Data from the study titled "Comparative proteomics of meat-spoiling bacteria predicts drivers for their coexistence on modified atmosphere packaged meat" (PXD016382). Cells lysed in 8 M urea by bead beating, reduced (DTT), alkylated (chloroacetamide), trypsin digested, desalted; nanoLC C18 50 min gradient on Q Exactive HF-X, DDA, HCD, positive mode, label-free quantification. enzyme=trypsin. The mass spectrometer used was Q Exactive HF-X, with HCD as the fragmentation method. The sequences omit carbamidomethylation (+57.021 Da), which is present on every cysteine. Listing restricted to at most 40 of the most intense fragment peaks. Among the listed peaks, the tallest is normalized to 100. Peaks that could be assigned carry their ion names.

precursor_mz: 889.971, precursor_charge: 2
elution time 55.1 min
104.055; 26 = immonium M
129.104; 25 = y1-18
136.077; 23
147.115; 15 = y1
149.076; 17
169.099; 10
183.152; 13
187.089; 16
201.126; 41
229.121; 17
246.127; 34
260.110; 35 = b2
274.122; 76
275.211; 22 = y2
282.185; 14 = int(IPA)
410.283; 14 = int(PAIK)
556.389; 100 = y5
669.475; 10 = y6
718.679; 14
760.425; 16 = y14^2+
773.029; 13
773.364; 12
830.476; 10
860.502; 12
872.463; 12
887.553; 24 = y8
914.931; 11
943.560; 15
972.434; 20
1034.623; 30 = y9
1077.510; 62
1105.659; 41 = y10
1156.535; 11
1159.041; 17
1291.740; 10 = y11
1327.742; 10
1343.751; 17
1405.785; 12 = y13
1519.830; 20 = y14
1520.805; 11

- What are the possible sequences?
  MQNGGWAFSMIPAIKK, probability 99%